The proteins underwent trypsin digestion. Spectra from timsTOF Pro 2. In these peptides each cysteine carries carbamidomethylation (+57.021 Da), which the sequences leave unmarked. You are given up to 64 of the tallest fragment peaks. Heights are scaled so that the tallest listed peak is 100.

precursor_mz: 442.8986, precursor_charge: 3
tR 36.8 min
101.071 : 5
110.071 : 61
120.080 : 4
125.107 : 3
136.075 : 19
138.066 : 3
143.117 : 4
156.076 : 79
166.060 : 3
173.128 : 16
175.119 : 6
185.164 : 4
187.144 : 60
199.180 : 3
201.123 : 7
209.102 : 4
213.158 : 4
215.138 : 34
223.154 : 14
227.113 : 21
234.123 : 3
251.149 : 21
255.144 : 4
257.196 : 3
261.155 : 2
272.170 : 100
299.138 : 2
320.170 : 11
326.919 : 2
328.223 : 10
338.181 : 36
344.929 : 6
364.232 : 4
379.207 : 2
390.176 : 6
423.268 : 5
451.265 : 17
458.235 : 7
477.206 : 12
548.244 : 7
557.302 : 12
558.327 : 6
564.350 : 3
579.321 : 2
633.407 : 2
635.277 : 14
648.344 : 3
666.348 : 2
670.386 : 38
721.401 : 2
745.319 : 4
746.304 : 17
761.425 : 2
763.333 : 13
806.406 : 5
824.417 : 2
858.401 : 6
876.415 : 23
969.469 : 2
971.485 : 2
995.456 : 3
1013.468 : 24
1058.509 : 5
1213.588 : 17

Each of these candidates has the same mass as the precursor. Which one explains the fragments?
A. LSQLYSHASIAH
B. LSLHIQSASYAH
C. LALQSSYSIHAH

Option B. b and y ions matched to peaks: 4 for A, 13 for B and 3 for C.

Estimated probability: 0.99
Identified fragments: 101.071 is imm. Q | 110.071 is imm. H | 136.075 is imm. Y | 138.066 is y(1)-H2O | 156.076 is y(1) | 173.128 is a(2) | 201.123 is b(2) | 209.102 is y(2)-H2O | 223.154 is internal-LH-CO | 227.113 is y(2) | 251.149 is internal-LH | 320.170 is internal-SLH-H2O | 338.181 is internal-SLH | 364.232 is internal-LHI | 379.207 is internal-HIQ | 390.176 is y(3) | 423.268 is a(4) | 451.265 is b(4) | 477.206 is y(4) | 548.244 is y(5) | 564.350 is b(5) | 635.277 is y(6) | 745.319 is y(7)-H2O | 746.304 is y(7)-NH3 | 761.425 is b(7)-H2O | 763.333 is y(7) | 858.401 is y(8)-H2O | 876.415 is y(8) | 995.456 is y(9)-H2O | 1013.468 is y(9) | 1213.588 is y(11)